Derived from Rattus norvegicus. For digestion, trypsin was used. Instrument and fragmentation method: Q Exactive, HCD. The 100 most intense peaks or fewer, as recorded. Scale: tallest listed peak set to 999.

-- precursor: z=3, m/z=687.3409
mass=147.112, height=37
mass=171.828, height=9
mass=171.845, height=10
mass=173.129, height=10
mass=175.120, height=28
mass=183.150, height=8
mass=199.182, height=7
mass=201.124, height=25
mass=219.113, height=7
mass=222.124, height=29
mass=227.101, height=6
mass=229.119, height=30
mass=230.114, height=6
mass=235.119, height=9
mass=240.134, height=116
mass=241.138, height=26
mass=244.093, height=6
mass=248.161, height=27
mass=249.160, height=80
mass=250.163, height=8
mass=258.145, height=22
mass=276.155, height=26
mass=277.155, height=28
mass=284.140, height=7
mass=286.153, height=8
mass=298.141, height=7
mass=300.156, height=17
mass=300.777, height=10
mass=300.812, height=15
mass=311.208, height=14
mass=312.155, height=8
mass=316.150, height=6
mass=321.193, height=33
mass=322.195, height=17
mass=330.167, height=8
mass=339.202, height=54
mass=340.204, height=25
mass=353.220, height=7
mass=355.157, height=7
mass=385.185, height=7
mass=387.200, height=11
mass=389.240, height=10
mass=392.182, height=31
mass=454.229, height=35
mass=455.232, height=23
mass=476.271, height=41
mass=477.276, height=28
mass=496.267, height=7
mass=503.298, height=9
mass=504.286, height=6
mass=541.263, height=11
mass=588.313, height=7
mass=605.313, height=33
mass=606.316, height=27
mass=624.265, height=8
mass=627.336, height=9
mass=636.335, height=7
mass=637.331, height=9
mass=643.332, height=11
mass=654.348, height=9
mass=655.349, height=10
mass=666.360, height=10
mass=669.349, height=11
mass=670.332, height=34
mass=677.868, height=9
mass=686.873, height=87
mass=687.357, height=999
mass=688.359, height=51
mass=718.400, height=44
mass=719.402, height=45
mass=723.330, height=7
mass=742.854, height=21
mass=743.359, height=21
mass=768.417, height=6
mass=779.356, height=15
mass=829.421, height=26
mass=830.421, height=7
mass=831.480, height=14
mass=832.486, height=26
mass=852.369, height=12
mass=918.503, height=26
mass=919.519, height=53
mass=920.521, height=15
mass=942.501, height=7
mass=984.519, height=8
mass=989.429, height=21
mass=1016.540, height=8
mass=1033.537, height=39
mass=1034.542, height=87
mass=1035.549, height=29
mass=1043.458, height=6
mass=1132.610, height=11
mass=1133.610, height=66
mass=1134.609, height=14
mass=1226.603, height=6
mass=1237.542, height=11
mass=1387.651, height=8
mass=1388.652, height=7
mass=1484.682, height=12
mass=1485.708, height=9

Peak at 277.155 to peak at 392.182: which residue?
The separation is 115.027, consistent with aspartate (D) at residue mass 115.027.

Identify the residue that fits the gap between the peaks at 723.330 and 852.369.
They sit 129.039 apart, and that matches glutamate (E) (residue mass 129.043).

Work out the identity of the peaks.
147.112 → y1
248.161 → y2
624.265 → y5
723.330 → y6
852.369 → y7
989.429 → y8
1387.651 → y12
1484.682 → y13
742.854 → y13^2
277.155 → b2
392.182 → b3
669.349 → b12^2
655.349 → b6-H2O
249.160 → a2
250.163 → a2 isotope
743.359 → y13^2 isotope
1388.652 → y12 isotope

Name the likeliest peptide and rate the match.
* YIDLAPN[Deamidated]GLLHEVTC[Carbamidomethyl]DTK [0.95]

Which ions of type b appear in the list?
b2, b3 and b12.